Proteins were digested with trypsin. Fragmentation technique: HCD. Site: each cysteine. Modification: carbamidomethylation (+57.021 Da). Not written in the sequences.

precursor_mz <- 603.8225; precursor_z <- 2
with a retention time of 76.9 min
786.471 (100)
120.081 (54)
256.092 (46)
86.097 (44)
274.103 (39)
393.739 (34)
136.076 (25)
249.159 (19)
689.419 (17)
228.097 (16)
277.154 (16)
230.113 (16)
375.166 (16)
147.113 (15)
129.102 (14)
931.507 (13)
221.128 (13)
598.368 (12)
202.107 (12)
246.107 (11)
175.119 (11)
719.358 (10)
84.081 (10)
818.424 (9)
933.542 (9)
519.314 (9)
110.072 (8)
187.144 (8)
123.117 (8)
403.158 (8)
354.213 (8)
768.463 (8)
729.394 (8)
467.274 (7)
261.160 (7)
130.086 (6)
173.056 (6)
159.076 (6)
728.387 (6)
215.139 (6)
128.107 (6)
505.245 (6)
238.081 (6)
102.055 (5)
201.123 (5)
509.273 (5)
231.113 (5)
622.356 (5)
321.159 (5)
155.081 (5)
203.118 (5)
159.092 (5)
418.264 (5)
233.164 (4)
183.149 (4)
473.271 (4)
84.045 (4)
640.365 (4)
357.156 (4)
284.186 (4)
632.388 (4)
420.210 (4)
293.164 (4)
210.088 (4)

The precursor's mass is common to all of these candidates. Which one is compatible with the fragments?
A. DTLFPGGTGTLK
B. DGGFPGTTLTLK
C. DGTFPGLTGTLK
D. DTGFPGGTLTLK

C
Per candidate, the matched b and y ions number 3 for A, 2 for B, 10 for C and 8 for D.

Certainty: high, 99%
Peak labels: [(147.113, "y1"), (418.264, "y4"), (519.314, "y5"), (689.419, "y7"), (786.471, "y8"), (393.739, "y8++"), (933.542, "y9"), (467.274, "y9++"), (173.056, "b2"), (274.103, "b3"), (129.102, "y1-H2O"), (130.086, "y1-NH3"), (768.463, "y8-H2O"), (256.092, "b3-H2O"), (403.158, "b4-H2O"), (246.107, "a3"), (155.081, "internal PG"), (159.076, "internal GT"), (187.144, "internal LT-CO"), (215.139, "internal LT"), (84.081, "K-NH3 immonium"), (86.097, "L/I immonium"), (120.081, "F immonium")]